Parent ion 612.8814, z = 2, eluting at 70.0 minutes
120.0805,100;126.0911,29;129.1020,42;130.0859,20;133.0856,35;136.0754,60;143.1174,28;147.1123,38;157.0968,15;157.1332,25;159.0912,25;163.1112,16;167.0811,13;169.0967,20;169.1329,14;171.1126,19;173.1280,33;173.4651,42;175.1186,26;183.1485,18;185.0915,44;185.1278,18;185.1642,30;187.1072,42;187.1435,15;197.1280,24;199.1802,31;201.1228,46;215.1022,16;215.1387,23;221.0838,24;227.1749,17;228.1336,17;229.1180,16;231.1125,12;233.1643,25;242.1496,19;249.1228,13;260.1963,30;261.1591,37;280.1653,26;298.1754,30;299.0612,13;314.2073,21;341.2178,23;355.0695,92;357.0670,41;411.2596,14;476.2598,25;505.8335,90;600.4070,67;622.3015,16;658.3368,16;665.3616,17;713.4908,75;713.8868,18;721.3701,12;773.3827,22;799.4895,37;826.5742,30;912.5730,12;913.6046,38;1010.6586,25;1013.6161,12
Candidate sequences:
  VDPSILGGIILK, 0.99
Modifications: none | Precursor error: -0.6 ppm | Share of listed intensity explained: 34% | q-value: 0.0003 | Precursor neutral mass: 1223.748 Da | Order taken from the database: V1-D2, G7-I10
Identified fragments: 129.10 is y1-H2O | 130.09 is y1-NH3 | 147.11 is y1 | 187.11 is a2 | 215.10 is b2 | 228.13 is internal LGG | 260.20 is y2 | 280.17 is internal PSI-H2O | 298.18 is internal PSI | 314.21 is internal SIL | 341.22 is internal ILGG | 411.26 is internal PSIL | 505.83 is y10++ | 600.41 is y6 | 713.49 is y7 | 826.57 is y8 | 913.60 is y9 | 1010.66 is y10

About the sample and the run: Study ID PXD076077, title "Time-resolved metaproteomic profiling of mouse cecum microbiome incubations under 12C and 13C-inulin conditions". Cecal microbial cells incubated anaerobically at 37 °C in 10-fold diluted Gifu medium with 4 g/l inulin or U-13C-inulin; proteins trypsin-digested; label-free DDA LC-MS/MS on Orbitrap Fusion. Protein digestion was performed with trypsin. Run on Orbitrap Fusion, fragmented with HCD.